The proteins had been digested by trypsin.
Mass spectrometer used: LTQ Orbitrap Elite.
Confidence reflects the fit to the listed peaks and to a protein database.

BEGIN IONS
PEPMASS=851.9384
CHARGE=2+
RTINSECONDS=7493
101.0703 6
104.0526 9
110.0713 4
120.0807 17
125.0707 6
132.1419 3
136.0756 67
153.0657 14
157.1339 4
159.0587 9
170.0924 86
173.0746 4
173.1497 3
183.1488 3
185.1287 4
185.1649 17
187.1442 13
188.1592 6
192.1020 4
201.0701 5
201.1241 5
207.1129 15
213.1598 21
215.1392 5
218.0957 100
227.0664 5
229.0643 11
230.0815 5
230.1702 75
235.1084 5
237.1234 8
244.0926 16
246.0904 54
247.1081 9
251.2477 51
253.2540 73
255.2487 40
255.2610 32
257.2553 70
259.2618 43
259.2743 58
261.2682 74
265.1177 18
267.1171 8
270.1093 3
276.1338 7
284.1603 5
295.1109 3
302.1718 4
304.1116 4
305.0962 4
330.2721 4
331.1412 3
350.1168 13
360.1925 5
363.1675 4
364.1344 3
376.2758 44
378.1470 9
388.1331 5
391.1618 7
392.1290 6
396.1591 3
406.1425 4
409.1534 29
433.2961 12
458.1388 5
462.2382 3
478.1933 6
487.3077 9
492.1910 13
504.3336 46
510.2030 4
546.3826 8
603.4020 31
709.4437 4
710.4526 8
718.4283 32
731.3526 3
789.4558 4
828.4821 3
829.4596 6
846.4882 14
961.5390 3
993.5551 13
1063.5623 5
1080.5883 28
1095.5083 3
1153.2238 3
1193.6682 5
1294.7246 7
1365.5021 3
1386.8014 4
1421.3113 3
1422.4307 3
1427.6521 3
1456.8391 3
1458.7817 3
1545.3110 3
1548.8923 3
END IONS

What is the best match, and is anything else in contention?
NMYTISFQDVQK(+229.16)
Certainty: very high, 99%

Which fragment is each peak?
immonium Q: 101.0703
immonium M: 104.0526
immonium F: 120.0807
immonium Y: 136.0756
a2: 218.0957
b2-17: 229.0643
cleaved tag: 230.1702
b2: 246.0904
int TIS-18: 284.1603
int TIS: 302.1718
int SFQ: 363.1675
y1: 376.2758
int MYT-18: 378.1470
int FQD: 391.1618
b3-17: 392.1290
int MYT: 396.1591
b3: 409.1534
int SFQD: 478.1933
y2-17: 487.3077
b4-18: 492.1910
y2: 504.3336
b4: 510.2030
y3: 603.4020
y4: 718.4283
y5-18: 828.4821
y5-17: 829.4596
y5: 846.4882
y6: 993.5551
y7-17: 1063.5623
y7: 1080.5883
y8: 1193.6682
y9: 1294.7246

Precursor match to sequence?
Theoretical m/z = 851.9372, thus error = +1.4 ppm.